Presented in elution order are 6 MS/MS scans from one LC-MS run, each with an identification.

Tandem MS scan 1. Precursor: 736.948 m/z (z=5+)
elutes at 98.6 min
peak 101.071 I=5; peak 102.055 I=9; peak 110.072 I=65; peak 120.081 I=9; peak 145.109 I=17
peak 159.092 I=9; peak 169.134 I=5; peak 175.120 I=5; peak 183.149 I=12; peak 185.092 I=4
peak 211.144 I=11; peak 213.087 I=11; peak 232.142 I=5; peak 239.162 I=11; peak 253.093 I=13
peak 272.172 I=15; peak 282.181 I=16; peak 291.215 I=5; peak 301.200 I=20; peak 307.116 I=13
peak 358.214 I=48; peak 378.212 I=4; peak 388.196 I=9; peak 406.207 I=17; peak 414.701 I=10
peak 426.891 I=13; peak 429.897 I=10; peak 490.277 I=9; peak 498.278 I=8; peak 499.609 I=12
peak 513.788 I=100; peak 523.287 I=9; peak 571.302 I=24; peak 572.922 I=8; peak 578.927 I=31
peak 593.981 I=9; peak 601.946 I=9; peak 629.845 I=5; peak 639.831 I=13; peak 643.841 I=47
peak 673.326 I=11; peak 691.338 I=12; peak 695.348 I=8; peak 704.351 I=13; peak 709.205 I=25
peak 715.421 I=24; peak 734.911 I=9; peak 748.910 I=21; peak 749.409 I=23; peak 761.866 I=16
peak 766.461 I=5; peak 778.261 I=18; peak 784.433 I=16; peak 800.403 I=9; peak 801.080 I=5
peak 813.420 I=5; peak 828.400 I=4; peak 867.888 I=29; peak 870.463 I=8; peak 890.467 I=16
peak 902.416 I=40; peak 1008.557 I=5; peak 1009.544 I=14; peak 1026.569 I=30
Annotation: 175.120 y(1) +R, 272.172 y(2) +P, 715.421 y(6), 358.214 y(6)^2, 1026.569 y(9) +PVD, 513.788 y(9)^2, 571.302 y(10)^2 +D, 639.831 y(11)^2 +H, 426.891 y(11)^3, 704.351 y(12)^2 +E, 761.866 y(13)^2 +D, 232.142 b(1) +[+144.1021]-S, 406.207 b(3) +SS, 691.338 b(6) +PTS, 828.400 b(7) +H, 414.701 b(7)^2, 643.841 b(9)^2 +WK[+144.1021], 748.910 b(11)^2 +PL, 499.609 b(11)^3, 784.433 b(12)^2 +A, 523.287 b(12)^3, 890.467 b(14)^2 +PD, 593.981 b(14)^3, 498.278 y(4)-NH3, 813.420 y(7)-NH3, 1008.557 y(9)-H2O, 1009.544 y(9)-NH3, 695.348 y(12)-H2O^2, 902.416 y(16)-H3PO4^2, 388.196 b(3)-H2O, 673.326 b(6)-H2O, 378.212 a(3), 800.403 a(7), 183.149 int(PL-CO), 185.092 int(SP), 211.144 int(PL), 213.087 int(PD), 253.093 int(HD), 282.181 int(PLA), 102.055 imm(E), 110.072 imm(H), 159.092 imm(W), 145.109 intact tag, 749.409 b(11)^2 13C
Call: [+144.1021]-SSSPTSHWK[+144.1021]PLAPDPS[+79.9663]DDEHDPVDSISRPR [confident, 99%]
Theoretical neutral mass: 3679.7148 Da | Intensity explained: 77% | Organism: Mus musculus

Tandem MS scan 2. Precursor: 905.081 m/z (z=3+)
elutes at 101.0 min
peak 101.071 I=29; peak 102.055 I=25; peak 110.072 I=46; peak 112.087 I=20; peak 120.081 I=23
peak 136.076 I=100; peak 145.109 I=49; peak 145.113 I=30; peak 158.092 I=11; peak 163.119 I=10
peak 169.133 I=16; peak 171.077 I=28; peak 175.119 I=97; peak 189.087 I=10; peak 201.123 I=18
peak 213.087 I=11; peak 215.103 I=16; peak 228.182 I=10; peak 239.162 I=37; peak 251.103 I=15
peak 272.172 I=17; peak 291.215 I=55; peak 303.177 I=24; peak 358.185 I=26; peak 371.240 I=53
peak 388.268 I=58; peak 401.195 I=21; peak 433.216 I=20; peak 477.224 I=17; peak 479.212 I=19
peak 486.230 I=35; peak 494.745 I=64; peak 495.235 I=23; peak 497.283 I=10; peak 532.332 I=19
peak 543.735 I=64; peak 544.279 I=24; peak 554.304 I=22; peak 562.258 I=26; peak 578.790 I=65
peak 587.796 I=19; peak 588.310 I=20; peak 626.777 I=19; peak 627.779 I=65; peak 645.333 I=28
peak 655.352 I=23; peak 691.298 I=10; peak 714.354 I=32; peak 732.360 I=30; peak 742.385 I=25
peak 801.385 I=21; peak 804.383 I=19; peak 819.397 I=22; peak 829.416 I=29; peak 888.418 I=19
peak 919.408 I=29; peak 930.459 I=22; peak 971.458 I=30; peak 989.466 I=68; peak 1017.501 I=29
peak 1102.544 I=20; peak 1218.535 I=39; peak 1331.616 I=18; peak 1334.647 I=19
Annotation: 175.119 y(1) +R, 371.240 y(3) +PV, 588.310 b(5), 645.333 b(6) +G, 732.360 b(7) +S, 819.397 b(8) +S, 1334.647 b(13), 158.092 y(1)-NH3, 497.283 y(5)-H3PO4, 554.304 y(6)-H3PO4, 655.352 y(7)-H3PO4, 742.385 y(8)-H3PO4, 829.416 y(9)-H3PO4, 930.459 y(10)-H3PO4, 1017.501 y(11)-H3PO4, 714.354 b(7)-H2O, 801.385 b(8)-H2O, 888.418 b(9)-H2O, 989.466 b(10)-H2O, 1102.544 b(11)-H2O, 479.212 int(VDYT), 102.055 imm(E), 112.087 imm(R-NH3), 136.076 imm(Y), 145.109 intact tag
Call: [+144.1021]-VAGSEGSSSTLVDYTSTSSTGGS[+79.9663]PVR [confident, 99%]
Theoretical neutral mass: 2712.2249 Da | Intensity explained: 42% | Organism: Mus musculus

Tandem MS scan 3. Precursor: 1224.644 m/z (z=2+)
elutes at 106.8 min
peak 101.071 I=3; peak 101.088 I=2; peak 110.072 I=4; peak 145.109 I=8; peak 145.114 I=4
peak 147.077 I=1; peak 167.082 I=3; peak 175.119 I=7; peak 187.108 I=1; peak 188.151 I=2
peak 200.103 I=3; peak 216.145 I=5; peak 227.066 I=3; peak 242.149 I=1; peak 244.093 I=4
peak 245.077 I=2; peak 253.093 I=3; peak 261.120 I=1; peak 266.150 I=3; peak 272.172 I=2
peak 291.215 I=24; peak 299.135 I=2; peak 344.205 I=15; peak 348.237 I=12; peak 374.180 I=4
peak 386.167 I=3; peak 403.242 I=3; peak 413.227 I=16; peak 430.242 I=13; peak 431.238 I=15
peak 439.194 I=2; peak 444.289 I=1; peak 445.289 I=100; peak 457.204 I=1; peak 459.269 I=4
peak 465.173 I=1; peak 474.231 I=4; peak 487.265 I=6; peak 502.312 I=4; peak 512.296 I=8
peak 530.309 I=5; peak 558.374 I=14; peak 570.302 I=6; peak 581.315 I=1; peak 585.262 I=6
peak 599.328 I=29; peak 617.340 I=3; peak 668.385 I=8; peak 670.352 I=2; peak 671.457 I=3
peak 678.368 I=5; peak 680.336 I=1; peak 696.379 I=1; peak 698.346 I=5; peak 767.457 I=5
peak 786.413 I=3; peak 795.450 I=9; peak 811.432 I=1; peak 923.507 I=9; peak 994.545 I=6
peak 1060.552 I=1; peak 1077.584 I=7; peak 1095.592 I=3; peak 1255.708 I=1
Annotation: 291.215 y(1) +K[+144.1021], 348.237 y(2) +G, 445.289 y(3) +P, 558.374 y(4) +L, 671.457 y(5) +L, 1255.708 y(12), 216.145 b(1) +[+144.1021]-A, 344.205 b(2) +Q, 431.238 b(3) +S, 530.309 b(4) +V, 413.227 b(3)-H2O, 512.296 b(4)-H2O, 599.328 b(5)-H3PO4, 696.379 b(6)-H3PO4, 795.450 b(7)-H3PO4, 923.507 b(8)-H3PO4, 994.545 b(9)-H3PO4, 1095.592 b(10)-H3PO4, 188.151 a(1), 403.242 a(3), 502.312 a(4), 187.108 int(SV), 200.103 int(QA), 242.149 int(QL), 299.135 int(PSGG), 386.167 int(PSGGS), 457.204 int(PSGGSA), 101.071 imm(Q), 145.109 intact tag
Call: [+144.1021]-AQSVS[+79.9663]PVQATPSGGSAQLLPGK[+144.1021] [confident, 98%]
Theoretical neutral mass: 2447.2665 Da | Intensity explained: 71% | Organism: Mus musculus

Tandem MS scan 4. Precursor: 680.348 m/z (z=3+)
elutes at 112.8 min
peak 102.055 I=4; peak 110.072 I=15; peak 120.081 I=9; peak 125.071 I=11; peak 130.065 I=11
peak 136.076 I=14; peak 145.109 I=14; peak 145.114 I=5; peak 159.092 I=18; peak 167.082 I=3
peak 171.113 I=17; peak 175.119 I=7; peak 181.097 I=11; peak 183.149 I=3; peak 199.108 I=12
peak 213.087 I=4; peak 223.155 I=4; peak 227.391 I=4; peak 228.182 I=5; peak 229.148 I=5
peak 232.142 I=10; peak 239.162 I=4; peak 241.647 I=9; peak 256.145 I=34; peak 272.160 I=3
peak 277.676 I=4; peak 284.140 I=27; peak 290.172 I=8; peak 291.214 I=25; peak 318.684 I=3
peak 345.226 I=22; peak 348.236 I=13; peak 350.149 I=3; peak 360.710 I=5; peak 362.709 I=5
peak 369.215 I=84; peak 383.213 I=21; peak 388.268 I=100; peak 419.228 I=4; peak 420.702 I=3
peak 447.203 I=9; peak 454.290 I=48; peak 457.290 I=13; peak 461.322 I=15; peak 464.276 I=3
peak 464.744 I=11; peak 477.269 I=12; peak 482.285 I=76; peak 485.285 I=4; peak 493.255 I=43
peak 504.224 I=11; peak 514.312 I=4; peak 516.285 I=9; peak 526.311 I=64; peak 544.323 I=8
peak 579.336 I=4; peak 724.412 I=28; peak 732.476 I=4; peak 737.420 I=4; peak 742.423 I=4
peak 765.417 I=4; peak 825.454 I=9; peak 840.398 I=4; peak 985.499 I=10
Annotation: 291.214 y(1) +K[+144.1021], 388.268 y(2) +P, 840.398 y(6), 420.702 y(6)^2, 232.142 b(1) +[+144.1021]-S, 345.226 b(2) +L, 482.285 b(3) +H, 241.647 b(3)^2, 579.336 b(4) +P, 290.172 b(4)^2, 765.417 b(5) +W, 383.213 b(5)^2, 464.744 b(6)^2 +Y, 985.499 b(7) +G, 493.255 b(7)^2, 457.290 y(3)-H3PO4, 229.148 y(3)-H3PO4^2, 544.323 y(4)-H3PO4, 742.423 y(6)-H3PO4, 464.276 b(3)-H2O, 454.290 a(3), 737.420 a(5), 171.113 int(GI), 181.097 int(TP-H2O), 199.108 int(TP), 256.145 int(PW-CO), 272.160 int(GIT), 284.140 int(PW), 350.149 int(WY), 369.215 int(GITP), 447.203 int(PWY), 504.224 int(PWYG), 110.072 imm(H), 136.076 imm(Y), 159.092 imm(W), 145.109 intact tag
Call: [+144.1021]-SLHPWYGITPTSS[+79.9663]PK[+144.1021] [confident, 98%]
Theoretical neutral mass: 2038.0169 Da | Intensity explained: 73% | Organism: Mus musculus

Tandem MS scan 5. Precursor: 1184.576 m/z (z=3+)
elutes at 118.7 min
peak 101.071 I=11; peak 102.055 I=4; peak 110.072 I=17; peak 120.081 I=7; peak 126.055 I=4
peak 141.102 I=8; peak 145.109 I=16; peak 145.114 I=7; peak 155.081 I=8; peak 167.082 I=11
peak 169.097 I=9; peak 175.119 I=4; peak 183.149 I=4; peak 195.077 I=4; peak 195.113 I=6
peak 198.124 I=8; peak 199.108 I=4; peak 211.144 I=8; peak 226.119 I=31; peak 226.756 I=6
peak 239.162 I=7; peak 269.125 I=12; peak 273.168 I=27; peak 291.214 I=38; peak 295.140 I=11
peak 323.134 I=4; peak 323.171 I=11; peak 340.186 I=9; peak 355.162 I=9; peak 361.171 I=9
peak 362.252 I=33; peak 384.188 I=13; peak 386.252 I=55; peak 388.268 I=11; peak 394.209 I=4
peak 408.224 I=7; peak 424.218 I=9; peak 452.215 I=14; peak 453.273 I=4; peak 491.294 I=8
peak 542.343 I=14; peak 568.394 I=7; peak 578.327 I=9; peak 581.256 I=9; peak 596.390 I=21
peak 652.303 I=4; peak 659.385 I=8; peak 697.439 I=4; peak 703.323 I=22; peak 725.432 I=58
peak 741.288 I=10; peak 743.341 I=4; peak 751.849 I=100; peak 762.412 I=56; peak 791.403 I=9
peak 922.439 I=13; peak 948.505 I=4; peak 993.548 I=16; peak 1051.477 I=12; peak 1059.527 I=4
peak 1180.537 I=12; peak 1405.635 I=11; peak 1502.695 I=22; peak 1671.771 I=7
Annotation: 291.214 y(1) +K[+144.1021], 362.252 y(2) +A, 491.294 y(3) +E, 578.327 y(4) +S, 762.412 y(6) +PS, 922.439 y(7) +C[+57.0215], 1051.477 y(8) +E, 1405.635 y(11) +PQE, 703.323 y(11)^2, 1502.695 y(12) +P, 751.849 y(12)^2, 273.168 b(1) +[+144.1021]-Q, 386.252 b(2) +L, 596.390 b(4) +PL, 725.432 b(5) +E, 993.548 b(8) +PGN, 743.341 y(12)-NH3^2, 568.394 a(4), 697.439 a(5), 141.102 int(PA-CO), 155.081 int(PG), 169.097 int(PA), 183.149 int(LP-CO), 195.113 int(PP), 198.124 int(PQ-CO), 199.108 int(PT), 211.144 int(LP), 226.119 int(PQ), 269.125 int(PGN), 323.171 int(PQP), 340.186 int(PLE), 355.162 int(PQE), 384.188 int(PTGQ), 394.209 int(PQPA), 452.215 int(PPQE), 453.273 int(LPLE), 581.256 int(PPQEE), 741.288 int(PPQEEC[+57.0215]), 101.071 imm(Q), 102.055 imm(E), 145.109 intact tag
Call: [+144.1021]-QLPLEPGNPTGQIS[+79.9663]PQPAPPQEEC[+57.0215]PSSEAK[+144.1021] [fairly confident, 85%] or [+144.1021]-QLPLEPGNPT[+79.9663]GQISPQPAPPQEEC[+57.0215]PSSEAK[+144.1021] [doubtful, 15%]
These differ only in where the modification sits.
Theoretical neutral mass: 3550.6895 Da | Intensity explained: 80% | Organism: Mus musculus

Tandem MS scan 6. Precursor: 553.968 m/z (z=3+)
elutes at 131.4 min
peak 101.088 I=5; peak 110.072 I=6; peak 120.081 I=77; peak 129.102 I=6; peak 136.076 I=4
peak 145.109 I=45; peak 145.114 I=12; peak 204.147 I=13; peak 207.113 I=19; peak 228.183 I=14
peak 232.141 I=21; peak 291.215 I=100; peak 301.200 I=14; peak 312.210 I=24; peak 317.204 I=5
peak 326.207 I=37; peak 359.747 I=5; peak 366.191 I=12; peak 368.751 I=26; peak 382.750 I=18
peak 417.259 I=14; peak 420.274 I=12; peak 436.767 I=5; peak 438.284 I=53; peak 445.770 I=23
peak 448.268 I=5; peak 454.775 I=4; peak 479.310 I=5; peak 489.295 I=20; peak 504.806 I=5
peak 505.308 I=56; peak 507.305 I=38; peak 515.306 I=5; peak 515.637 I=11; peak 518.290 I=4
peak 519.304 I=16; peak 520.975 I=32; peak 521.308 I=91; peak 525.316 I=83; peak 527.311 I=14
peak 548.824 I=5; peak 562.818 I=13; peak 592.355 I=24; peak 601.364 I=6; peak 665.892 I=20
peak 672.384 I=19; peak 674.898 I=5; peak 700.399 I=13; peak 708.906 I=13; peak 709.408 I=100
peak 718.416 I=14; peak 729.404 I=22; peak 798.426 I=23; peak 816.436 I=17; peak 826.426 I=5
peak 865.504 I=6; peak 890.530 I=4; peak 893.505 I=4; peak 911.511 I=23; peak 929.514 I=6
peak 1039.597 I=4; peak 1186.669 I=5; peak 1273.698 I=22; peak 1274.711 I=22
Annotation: 291.215 y(1) +K[+144.1021], 438.284 y(2) +F, 525.316 y(3) +S, 672.384 y(4) +F, 729.404 y(5) +G, 232.141 b(1) +[+144.1021]-S, 326.207 b(3)^2 +FK[+144.1021], 382.750 b(4)^2 +L, 420.274 y(2)-H2O, 507.305 y(3)-H2O, 798.426 y(6)-H3PO4, 911.511 y(7)-H3PO4, 592.355 y(8)-H3PO4^2, 665.892 y(9)-H3PO4^2, 317.204 b(3)-H2O^2, 417.259 b(5)-H3PO4^2, 890.530 b(6)-H3PO4, 445.770 b(6)-H3PO4^2, 519.304 b(7)-H3PO4^2, 562.818 b(8)-H3PO4^2, 204.147 a(1), 521.308 p-H3PO4^3, 120.081 imm(F), 145.109 intact tag
Call: [+144.1021]-SFK[+144.1021]LS[+79.9663]GFSFK[+144.1021] [fairly confident, 90%] or [+144.1021]-S[+79.9663]FK[+144.1021]LSGFSFK[+144.1021] [doubtful, 10%]
These differ only in where the modification sits.
Theoretical neutral mass: 1658.8799 Da | Intensity explained: 59% | Organism: Mus musculus

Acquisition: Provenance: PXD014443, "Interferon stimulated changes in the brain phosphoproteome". organism=Mus musculus. The study asks how type I interferon (IFN-α) changes protein phosphorylation in the brain. Primary mouse microglia and astrocytes were treated with IFN-α for 0, 5, 15 and 30 min, and cerebella of transgenic GIFN39 mice with brain-targeted IFN-α production were compared with wild-type mice. Conditions were multiplexed with isobaric labels, and peptides were split into phospho-enriched and non-phosphorylated populations with HILIC fractionation. The sample: material: primary astrocytes; extract: singly phosphorylated peptides; fraction: 2. The proteins underwent trypsin digestion. Mass spectrometer: Q Exactive.